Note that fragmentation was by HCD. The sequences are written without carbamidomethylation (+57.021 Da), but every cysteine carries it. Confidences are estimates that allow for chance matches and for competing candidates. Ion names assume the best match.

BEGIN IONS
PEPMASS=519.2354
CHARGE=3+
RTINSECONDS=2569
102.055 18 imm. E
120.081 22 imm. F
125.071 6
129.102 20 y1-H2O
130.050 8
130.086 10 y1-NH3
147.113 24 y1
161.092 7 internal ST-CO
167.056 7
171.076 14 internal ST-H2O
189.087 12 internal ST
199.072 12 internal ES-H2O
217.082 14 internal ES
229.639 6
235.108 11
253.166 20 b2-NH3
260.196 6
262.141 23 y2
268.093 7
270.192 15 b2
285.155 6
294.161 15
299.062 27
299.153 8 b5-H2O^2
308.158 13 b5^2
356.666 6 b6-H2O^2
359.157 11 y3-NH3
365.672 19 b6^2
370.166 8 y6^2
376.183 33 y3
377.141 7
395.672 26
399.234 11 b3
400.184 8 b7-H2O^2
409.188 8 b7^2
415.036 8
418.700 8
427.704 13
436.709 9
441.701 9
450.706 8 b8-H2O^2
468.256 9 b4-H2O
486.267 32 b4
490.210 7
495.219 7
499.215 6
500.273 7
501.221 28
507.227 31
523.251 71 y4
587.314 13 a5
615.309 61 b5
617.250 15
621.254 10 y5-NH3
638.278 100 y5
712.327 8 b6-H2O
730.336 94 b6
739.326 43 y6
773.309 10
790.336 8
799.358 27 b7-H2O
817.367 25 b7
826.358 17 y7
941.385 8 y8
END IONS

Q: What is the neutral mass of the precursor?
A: 1554.684 Da, the result of (m/z minus 1.00728) times 3.

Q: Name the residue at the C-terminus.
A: Lysine, written K.

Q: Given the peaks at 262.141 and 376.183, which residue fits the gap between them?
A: The spacing comes out at 114.042. That corresponds to asparagine (N), residue mass 114.043.

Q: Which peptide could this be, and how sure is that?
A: IRESEDSTDFNDK - 99%

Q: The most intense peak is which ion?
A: The peak at m/z 638.278 comes from y5, that is, the last 5 residues (DFNDK), charge 1+.

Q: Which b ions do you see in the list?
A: b2, b3, b4, b5, b6 and b7.